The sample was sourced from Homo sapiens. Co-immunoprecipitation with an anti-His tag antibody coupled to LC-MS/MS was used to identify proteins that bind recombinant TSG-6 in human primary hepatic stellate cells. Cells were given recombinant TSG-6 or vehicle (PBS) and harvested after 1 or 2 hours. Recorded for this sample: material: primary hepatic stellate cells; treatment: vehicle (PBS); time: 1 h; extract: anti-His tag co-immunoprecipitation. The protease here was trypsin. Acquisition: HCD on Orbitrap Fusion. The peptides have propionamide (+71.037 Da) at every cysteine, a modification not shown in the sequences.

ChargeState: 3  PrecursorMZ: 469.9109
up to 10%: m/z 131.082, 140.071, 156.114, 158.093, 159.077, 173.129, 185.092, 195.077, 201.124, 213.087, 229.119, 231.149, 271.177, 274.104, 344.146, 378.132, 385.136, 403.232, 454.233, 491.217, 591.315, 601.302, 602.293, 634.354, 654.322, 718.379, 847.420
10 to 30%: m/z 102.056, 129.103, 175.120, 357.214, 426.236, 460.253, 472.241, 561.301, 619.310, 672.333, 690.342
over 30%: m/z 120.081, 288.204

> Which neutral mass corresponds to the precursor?
With 1.00728 as the proton mass, (m/z − 1.00728) × 3 = 1406.711 Da.

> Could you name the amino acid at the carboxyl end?
The residue is arginine (R).

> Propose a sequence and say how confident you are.
KLDDFVETGDIR - 0.99

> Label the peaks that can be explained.
Imm-E 102.056
Imm-F 120.081
internal TG-CO 131.082
y1-NH3+ 158.093
internal TG 159.077
y1+ 175.120
internal LD-CO 201.124
internal LD 229.119
y2-NH3+ 271.177
internal TGD 274.104
y2+ 288.204
internal LDD 344.146
b3+ 357.214
internal DDF 378.132
y3+ 403.232
b4-H2O+ 454.233
y4+ 460.253
b4+ 472.241
internal LDDF 491.217
y5+ 561.301
a5+ 591.315
b5-H2O+ 601.302
b5+ 619.310
y6-H2O+ 672.333
y6+ 690.342
b6+ 718.379
b7+ 847.420